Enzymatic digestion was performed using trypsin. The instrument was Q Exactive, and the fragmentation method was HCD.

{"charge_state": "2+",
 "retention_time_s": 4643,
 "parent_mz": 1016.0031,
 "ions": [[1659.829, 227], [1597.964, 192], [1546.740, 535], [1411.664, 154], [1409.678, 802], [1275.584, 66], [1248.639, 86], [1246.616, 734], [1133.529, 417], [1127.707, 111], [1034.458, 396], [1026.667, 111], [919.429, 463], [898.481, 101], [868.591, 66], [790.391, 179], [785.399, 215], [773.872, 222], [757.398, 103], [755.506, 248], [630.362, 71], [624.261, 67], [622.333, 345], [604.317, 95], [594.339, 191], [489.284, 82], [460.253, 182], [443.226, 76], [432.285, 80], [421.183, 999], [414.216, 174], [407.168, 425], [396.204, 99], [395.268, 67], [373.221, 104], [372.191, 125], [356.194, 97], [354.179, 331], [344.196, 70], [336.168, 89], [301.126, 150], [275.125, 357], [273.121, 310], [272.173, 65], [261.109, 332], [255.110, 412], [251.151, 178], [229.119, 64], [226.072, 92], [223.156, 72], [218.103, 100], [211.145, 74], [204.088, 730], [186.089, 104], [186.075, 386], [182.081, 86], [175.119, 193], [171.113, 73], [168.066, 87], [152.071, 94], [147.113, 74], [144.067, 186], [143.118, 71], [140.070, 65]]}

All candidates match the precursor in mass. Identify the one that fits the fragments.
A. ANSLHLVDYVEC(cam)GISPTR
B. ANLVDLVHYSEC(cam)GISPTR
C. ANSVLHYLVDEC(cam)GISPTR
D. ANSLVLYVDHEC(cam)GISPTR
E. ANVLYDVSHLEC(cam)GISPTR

Answer: C
In terms of matched b and y ions, the counts are 8 for A, 7 for B, 19 for C, 10 for D and 7 for E.

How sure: high
Matched peaks:
143.118 → int(GI-CO)
171.113 → int(GI)
175.119 → y1
186.089 → b2
223.156 → int(LH-CO)
251.151 → int(LH)
255.110 → b3-H2O
273.121 → b3
344.196 → a4
354.179 → b4-H2O
356.194 → y3-NH3
372.191 → b4
373.221 → y3
414.216 → int(LHY)
443.226 → y4-NH3
460.253 → y4
594.339 → a6
604.317 → b6-H2O
622.333 → b6
630.362 → y6
757.398 → a7
773.872 → y13²⁺
785.399 → b7
790.391 → y7
898.481 → b8
919.429 → y8
1034.458 → y9
1133.529 → y10
1246.616 → y11
1409.678 → y12
1546.740 → y13
1659.829 → y14